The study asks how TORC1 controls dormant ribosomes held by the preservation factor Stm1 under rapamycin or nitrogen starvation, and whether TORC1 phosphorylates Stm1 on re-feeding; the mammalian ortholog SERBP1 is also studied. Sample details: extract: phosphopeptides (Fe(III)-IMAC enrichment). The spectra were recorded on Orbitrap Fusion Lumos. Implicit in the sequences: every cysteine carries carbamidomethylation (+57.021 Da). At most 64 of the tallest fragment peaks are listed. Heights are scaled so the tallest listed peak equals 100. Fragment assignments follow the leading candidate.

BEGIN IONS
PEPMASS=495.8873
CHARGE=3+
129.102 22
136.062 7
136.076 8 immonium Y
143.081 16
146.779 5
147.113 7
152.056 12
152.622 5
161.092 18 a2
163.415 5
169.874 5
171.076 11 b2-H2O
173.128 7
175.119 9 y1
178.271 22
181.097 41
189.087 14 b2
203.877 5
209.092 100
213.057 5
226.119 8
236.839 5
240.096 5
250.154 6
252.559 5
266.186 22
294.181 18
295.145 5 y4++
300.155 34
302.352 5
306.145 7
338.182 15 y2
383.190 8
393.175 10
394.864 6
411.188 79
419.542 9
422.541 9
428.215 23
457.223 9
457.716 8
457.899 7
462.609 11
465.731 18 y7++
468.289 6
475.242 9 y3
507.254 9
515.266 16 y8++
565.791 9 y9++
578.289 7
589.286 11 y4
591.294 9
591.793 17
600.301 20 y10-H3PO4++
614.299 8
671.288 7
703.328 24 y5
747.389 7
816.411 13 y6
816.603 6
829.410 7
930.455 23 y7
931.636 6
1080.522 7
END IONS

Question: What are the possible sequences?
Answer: STS[Phospho]TVNLNNHYR [0.90]

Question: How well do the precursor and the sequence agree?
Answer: That is an error of -0.6 ppm, since the calculated m/z is 495.8876.

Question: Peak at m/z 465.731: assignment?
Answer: The signal at m/z 465.731 corresponds to y7++, namely the last 7 residues (NLNNHYR), charge 2+.